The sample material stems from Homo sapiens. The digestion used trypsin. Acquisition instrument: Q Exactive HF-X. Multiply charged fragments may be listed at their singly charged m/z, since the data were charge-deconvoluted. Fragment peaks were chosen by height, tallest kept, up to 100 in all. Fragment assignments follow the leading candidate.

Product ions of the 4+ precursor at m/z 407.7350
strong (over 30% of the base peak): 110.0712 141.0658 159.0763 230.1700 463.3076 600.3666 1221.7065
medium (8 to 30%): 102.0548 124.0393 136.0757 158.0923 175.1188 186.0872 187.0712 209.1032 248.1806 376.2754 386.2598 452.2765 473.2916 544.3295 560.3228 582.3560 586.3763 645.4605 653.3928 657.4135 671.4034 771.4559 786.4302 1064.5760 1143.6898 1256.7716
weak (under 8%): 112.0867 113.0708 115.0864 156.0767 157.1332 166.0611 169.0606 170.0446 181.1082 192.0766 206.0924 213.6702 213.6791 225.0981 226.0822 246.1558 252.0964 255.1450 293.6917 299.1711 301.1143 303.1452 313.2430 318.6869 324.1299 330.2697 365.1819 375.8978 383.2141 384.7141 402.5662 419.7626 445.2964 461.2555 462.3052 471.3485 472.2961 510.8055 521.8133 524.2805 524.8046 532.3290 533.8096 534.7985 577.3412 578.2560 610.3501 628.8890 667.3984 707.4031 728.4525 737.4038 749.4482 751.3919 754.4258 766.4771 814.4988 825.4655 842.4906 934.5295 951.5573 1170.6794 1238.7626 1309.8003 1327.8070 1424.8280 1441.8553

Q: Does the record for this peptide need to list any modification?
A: Yes. To report: a TMT 6/10/11-plex tag on K6 and a TMT 6/10/11-plex tag on K11.

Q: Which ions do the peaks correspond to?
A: {"376.2754": "y1", "463.3076": "y2", "600.3666": "y3", "671.4034": "y4", "786.4302": "y5", "1143.6898": "y6", "1256.7716": "y7", "628.8890": "y7++", "1327.8070": "y8", "1441.8553": "y9", "187.0712": "b2", "301.1143": "b3", "842.4906": "b6", "445.2964": "y2-H2O", "582.3560": "y3-H2O", "653.3928": "y4-H2O", "384.7141": "y5-H2O++", "1238.7626": "y7-H2O", "1309.8003": "y8-H2O", "1424.8280": "y9-NH3", "169.0606": "b2-H2O", "825.4655": "b6-NH3", "159.0763": "a2", "814.4988": "a6", "158.0923": "internal-NA-CO", "181.1082": "internal-AH-CO", "186.0872": "internal-NA", "209.1032": "internal-AH", "225.0981": "internal-HS", "299.1711": "internal-NAL", "324.1299": "internal-DAH", "471.3485": "internal-LK(tmt)", "473.2916": "internal-K(tmt)D", "544.3295": "internal-K(tmt)DA", "586.3763": "internal-LK(tmt)D", "657.4135": "internal-ALK(tmt)D", "102.0548": "E immonium", "110.0712": "H immonium", "230.1700": "whole tag"}

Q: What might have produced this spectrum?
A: GENALK(tmt)DAHSK(tmt), probability 0.99

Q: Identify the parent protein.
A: Keratin, type II cytoskeletal 4 (KRT4, P19013), residues 390 to 400.